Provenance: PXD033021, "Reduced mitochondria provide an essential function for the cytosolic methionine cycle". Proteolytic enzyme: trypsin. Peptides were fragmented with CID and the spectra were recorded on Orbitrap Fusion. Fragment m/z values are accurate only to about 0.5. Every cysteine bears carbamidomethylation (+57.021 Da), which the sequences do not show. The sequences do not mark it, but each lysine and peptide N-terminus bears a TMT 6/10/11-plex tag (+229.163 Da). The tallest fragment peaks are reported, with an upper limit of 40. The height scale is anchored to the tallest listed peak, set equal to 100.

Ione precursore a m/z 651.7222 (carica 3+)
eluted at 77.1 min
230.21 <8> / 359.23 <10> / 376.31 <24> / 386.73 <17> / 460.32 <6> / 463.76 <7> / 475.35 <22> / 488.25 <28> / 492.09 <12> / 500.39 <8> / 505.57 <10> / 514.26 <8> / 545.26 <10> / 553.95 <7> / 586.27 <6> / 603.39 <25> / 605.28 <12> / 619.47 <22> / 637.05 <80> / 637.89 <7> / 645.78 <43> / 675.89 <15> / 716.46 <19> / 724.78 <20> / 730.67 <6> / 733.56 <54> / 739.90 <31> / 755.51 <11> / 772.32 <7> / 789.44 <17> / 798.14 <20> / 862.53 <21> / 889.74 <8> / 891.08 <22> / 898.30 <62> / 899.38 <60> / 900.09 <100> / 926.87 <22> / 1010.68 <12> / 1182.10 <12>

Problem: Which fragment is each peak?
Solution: 376.31 [y1]; 475.35 [y2]; 603.39 [y3]; 716.46 [y4]; 733.56 [y11++]; 798.14 [y12++]; 359.23 [b1]; 488.25 [b2]; 772.32 [b4]; 386.73 [b4++]; 619.47 [b9++]; 675.89 [b10++]; 739.90 [b11++]; 586.27 [y3-NH3]; 1010.68 [y7-NH3]; 553.95 [b8-H2O++]; 460.32 [a2]; 505.57 [y7-H2O++ or b7-H2O++]; 514.26 [b7++ or y7++]; 645.78 [parent-H2O+++]

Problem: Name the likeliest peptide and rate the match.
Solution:
* EEQRPGTPLLQVK	99%

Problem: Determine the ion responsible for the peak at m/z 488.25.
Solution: The ion b2 gives the peak at m/z 488.25; it corresponds to the first 2 residues (EE), charge 1+.